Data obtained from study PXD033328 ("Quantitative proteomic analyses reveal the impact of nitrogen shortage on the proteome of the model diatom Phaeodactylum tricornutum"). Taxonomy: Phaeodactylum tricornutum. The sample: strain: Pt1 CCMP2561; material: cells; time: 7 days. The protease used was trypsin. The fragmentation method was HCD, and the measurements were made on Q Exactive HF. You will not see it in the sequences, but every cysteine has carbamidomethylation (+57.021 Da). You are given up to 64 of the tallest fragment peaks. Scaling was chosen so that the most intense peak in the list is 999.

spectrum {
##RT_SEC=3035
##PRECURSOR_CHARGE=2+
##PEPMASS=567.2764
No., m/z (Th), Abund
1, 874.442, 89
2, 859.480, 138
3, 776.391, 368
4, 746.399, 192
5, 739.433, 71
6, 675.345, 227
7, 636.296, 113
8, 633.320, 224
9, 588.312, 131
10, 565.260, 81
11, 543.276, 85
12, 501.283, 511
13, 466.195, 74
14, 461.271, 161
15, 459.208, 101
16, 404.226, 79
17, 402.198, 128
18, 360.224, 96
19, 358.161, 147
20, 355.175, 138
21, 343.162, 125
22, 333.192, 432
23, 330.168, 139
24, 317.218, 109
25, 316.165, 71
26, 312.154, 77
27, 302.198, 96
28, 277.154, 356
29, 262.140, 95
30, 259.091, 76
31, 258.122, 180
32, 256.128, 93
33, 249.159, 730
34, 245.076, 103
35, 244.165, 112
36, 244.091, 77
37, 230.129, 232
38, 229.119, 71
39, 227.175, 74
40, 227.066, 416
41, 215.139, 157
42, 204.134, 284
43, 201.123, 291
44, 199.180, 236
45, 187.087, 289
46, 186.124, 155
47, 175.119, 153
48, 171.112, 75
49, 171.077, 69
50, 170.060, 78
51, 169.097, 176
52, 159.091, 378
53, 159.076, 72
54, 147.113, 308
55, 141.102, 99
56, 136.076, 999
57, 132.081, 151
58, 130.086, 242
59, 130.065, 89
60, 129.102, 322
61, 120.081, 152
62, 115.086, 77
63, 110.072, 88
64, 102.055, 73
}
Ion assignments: a1 102.055, y1-H2O 129.102, y1-NH3 130.086, y1 147.113, imm(W) 159.091, b2-H2O 227.066, b2 245.076, internal SPA 256.128, y2-NH3 316.165, a3 330.168, y2 333.192, internal SSPA 343.162, internal PAW 355.175, b3 358.161, y3 404.226, b4 459.208, y4 501.283, y5 588.312, y6 675.345, y7 776.391
Peptide call: (ac)-SDLTSSPAWK (99%)
Elemental formula: C50H76N12O18
Calculated monoisotopic mass: 1132.5401 Da
Mass error: -1.6 ppm
Explained intensity: 37%
Backbone bonds with an ion: 8 of 9
Observed mass: 1132.538 Da